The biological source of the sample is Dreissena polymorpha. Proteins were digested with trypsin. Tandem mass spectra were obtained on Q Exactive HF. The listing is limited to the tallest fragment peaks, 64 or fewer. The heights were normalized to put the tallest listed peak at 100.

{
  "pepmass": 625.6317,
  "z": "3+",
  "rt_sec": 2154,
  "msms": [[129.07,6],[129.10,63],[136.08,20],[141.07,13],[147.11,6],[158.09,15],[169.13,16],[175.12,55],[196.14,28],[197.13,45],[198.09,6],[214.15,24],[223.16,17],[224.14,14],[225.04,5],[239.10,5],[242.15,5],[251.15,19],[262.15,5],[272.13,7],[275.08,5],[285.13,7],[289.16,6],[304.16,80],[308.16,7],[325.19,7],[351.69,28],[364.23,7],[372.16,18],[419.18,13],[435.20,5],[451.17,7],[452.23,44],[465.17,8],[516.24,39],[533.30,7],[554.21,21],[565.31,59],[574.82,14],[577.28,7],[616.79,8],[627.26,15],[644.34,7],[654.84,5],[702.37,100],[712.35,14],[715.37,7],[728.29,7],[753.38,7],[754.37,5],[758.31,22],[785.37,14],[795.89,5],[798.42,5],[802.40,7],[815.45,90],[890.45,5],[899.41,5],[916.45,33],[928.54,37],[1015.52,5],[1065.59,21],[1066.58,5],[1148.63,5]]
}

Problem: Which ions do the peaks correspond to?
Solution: 175.12 y1 +R, 289.16 y2 +N, 452.23 y3 +Y, 565.31 y4 +L, 702.37 y5 +H, 351.69 y5++, 815.45 y6 +I, 928.54 y7 +I, 1065.59 y8 +H, 533.30 y8++, 242.15 b2 +QL, 158.09 y1-NH3, 272.13 y2-NH3, 435.20 y3-NH3, 798.42 y6-NH3, 1148.63 y9-CH4SO, 224.14 b2-H2O, 325.19 b3-CH4SO, 372.16 b3-NH3, 465.17 b7-H2O++, 214.15 a2, 223.16 internal HI-CO, 251.15 internal HI, 275.08 internal NC(cam), 364.23 internal HII, 136.08 imm. Y

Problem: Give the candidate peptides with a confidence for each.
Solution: QLM(ox)NC(cam)M(ox)HIIHLYNR, 99%

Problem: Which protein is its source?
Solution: Alpha-1,4 glucan phosphorylase (DPMN_089197, A0A9D4KVI1), residues 496 to 509; the same sequence is also encoded elsewhere (other genes: 1).